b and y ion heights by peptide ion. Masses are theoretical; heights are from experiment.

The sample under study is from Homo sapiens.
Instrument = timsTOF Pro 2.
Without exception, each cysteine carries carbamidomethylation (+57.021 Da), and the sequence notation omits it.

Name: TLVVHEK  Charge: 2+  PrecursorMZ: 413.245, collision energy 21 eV
215.139 5 b2
276.155 3 y2
314.207 3 b3
413.214 11 y3
413.276 1 b4
512.283 26 y4
550.335 3 b5
611.351 100 y5
679.377 3 b6
724.435 10 y6

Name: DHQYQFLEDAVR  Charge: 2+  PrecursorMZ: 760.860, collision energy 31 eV
381.152 100 b3
589.294 74 y5
672.274 82 b5
702.378 63 y6
819.342 61 b6
849.446 65 y7
977.505 70 y8
1140.568 61 y9
1176.496 38 b9
1268.627 46 y10

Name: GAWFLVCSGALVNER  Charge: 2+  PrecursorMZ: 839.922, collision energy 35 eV
304.162 53 y2
315.145 85 b3
418.204 48 y3
462.214 51 b4
517.273 77 y4
575.298 52 b5
630.357 46 y5
674.366 100 b6
701.394 51 y6
758.416 40 y7
834.397 43 b7
845.448 69 y8
921.429 19 b8
978.450 30 b9
1005.478 75 y9
1049.487 24 b10
1104.547 36 y10
1162.571 30 b11
1217.631 18 y11
1261.640 30 b12
1504.725 12 b14

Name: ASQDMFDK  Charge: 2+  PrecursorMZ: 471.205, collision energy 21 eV
262.140 55 y2
287.135 30 b3
402.162 47 b4
409.208 43 y3
540.249 55 y4
655.276 48 y5
680.271 31 b6
783.334 100 y6
795.298 37 b7
870.366 28 y7

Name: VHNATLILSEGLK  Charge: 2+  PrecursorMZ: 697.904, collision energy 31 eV
237.135 93 b2
260.197 25 y2
317.218 40 y3
351.178 84 b3
422.215 5 b4
523.262 100 b5
533.293 64 y5
636.346 50 b6
646.377 61 y6
759.461 13 y7
862.515 65 b8
872.545 88 y8
973.593 82 y9
1044.630 40 y10
1158.673 29 y11

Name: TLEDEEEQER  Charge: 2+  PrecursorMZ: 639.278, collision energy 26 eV
215.139 97 b2
432.220 51 y3
459.209 42 b4
561.263 69 y4
690.305 70 y5
717.294 83 b6
819.348 35 y6
934.375 100 y7
1063.417 68 y8

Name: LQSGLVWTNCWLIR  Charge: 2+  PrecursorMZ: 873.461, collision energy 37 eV
242.150 31 b2
288.203 25 y2
329.182 37 b3
386.203 19 b4
401.287 39 y3
499.287 39 b5
587.366 10 y4
598.356 69 b6
747.397 11 y5
784.435 34 b7
861.440 79 y6
885.483 26 b8
962.488 66 y7
1148.567 100 y8
1159.556 19 b10
1247.635 9 y9
1345.636 13 b11
1417.741 22 y11
1458.720 25 b12
1504.773 2 y12
1571.804 22 b13

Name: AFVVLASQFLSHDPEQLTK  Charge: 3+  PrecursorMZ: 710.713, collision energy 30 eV
219.113 34 b2
318.181 79 b3
361.245 14 y3
417.250 25 b4
489.303 26 y4
530.334 23 b5
601.371 20 b6
657.838 10 y11²⁺
715.398 23 y6
721.867 18 y12²⁺
765.383 36 y13²⁺
800.902 98 y14²⁺
816.461 13 b8
857.444 100 y15²⁺
906.978 42 y16²⁺
956.512 34 y17²⁺
963.530 21 b9
967.484 4 y8
1030.047 16 y18²⁺
1054.516 16 y9
1076.614 2 b10
1167.600 19 y10
1529.759 9 y13

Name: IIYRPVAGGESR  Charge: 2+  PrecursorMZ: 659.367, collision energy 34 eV
262.151 100 y2
546.340 77 b4
675.342 60 y7
772.395 79 y8
927.541 66 b9
1056.584 51 b10
1143.616 11 b11